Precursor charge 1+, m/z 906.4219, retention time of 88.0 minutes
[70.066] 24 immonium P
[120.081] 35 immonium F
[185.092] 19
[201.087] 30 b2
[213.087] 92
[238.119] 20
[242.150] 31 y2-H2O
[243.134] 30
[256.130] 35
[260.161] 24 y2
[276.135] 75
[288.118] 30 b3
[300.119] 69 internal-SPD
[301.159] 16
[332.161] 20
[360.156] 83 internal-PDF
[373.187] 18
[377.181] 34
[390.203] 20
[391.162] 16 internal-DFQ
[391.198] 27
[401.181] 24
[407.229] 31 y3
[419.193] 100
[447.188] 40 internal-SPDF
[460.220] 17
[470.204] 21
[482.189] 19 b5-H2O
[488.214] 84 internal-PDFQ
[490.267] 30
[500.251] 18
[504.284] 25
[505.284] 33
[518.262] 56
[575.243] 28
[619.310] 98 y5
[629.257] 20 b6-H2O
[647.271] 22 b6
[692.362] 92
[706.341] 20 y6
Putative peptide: AESPDFQL
Conf.: high
Modified residues: none | Formula: C40H59N9O15 | Mass error: +1.7 ppm | Matched intensity: 44% | Cleavages seen: 4 of 7 | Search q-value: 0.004 | Protein: Chromodomain-helicase-DNA-binding protein 7 (CHD7, Q9P2D1) | Position in protein: 1275-1282 | Taxon: Homo sapiens

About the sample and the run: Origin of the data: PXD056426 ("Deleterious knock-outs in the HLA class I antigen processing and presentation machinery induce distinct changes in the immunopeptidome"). Taxonomy: Homo sapiens. Conditions of this sample: strain: HAP1; material: cultured cells; extract: HLA class I immunopeptides (W6/32 immunoprecipitation). Digestion protocol: none (no protease). Peptides were fragmented with HCD and the spectra were recorded on Q Exactive HF.